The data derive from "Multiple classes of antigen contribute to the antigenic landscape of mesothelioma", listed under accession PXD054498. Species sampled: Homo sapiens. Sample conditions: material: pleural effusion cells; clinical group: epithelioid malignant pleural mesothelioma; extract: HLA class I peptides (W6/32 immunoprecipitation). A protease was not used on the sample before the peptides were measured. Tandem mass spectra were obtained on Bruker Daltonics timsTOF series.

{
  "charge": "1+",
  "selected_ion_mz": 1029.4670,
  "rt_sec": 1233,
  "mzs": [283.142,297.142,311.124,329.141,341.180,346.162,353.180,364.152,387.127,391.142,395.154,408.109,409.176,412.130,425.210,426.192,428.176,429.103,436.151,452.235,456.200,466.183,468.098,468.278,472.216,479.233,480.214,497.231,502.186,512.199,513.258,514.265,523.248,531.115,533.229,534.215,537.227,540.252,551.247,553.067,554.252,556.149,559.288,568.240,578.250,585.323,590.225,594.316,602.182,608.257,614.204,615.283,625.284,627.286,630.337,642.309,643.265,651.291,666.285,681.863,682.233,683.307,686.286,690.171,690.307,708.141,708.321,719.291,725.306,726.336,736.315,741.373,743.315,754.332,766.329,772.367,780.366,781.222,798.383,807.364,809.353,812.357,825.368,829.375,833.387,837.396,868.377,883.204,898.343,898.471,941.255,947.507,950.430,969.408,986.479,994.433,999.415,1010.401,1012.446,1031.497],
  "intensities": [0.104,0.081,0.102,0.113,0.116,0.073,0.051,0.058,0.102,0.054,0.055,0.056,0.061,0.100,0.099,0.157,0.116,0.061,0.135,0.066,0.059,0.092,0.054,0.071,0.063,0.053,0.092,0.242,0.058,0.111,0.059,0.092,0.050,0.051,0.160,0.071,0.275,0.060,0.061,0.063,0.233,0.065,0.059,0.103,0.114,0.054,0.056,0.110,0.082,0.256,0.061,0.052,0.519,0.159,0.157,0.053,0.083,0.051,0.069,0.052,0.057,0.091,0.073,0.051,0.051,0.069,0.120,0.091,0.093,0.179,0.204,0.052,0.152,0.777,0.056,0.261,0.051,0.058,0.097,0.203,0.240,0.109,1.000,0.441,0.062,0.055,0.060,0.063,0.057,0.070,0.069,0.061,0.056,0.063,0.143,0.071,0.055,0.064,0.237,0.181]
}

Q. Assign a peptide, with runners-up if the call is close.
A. AEGPAAQEAW (high)

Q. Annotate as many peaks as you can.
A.
y4+	533.229
y7+	772.367
y8+	829.375
b5+	426.192
b6+	497.231
b7+	625.284
b8+	754.332
b9+	825.368
y8-NH3+	812.357
b7-NH3+	608.257
b8-H2O+	736.315
b9-H2O+	807.364
a8+	726.336
p-NH3+	1012.446
internal AQE	329.141

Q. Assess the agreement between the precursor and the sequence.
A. Calculation gives m/z 1029.4636, hence an error of +3.3 ppm.